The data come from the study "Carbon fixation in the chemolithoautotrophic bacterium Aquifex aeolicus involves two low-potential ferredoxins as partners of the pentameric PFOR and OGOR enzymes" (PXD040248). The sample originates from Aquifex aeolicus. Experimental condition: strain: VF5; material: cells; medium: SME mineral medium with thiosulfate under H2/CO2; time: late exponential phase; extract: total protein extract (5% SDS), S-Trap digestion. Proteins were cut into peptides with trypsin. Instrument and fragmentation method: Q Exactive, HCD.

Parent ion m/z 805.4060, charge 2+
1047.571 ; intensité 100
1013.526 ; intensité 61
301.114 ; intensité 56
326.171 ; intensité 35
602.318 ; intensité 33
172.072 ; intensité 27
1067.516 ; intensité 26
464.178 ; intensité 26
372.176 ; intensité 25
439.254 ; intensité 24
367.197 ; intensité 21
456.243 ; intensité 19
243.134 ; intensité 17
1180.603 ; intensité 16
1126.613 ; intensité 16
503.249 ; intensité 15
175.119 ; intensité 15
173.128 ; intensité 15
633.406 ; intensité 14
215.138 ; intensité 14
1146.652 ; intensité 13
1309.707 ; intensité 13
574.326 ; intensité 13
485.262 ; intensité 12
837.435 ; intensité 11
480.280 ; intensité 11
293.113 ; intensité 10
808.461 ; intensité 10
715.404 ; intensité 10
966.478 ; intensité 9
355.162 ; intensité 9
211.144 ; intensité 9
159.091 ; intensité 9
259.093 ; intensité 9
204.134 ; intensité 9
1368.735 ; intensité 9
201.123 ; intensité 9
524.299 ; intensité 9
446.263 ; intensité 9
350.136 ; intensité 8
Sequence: NGEYVPIYEVIEGK [99%]
Modified residues: none
Formula: C74H112N16O24
Theoretical neutral mass: 1608.8035 Da
Intensity explained: 43%
Protein: Reverse gyrase 1 (rgy1, O67037)
Position in protein: 662-675
Protein's organism: Aquifex aeolicus
Observed mass: 1608.797 Da
Order taken from the database: N1-G2, P6-I7, Y8-V10, I11-E12, G13-K14
Identified fragments:
1047.571 ; intensité 100 y9
1013.526 ; intensité 61 ?
301.114 ; intensité 56 b3
326.171 ; intensité 35 ?
602.318 ; intensité 33 int PIYEV
172.072 ; intensité 27 b2
1067.516 ; intensité 26 ?
464.178 ; intensité 26 b4
372.176 ; intensité 25 ?
439.254 ; intensité 24 ?
367.197 ; intensité 21 ?
456.243 ; intensité 19 ?
243.134 ; intensité 17 ?
1180.603 ; intensité 16 ?
1126.613 ; intensité 16 ?
503.249 ; intensité 15 int PIYE
175.119 ; intensité 15 ?
173.128 ; intensité 15 ?
633.406 ; intensité 14 ?
215.138 ; intensité 14 ?
1146.652 ; intensité 13 y10
1309.707 ; intensité 13 y11
574.326 ; intensité 13 ?
485.262 ; intensité 12 ?
837.435 ; intensité 11 y7
480.280 ; intensité 11 ?
293.113 ; intensité 10 ?
808.461 ; intensité 10 ?
715.404 ; intensité 10 int PIYEVI
966.478 ; intensité 9 ?
355.162 ; intensité 9 ?
211.144 ; intensité 9 ?
159.091 ; intensité 9 ?
259.093 ; intensité 9 ?
204.134 ; intensité 9 y2
1368.735 ; intensité 9 ?
201.123 ; intensité 9 ?
524.299 ; intensité 9 ?
446.263 ; intensité 9 y4
350.136 ; intensité 8 int GEY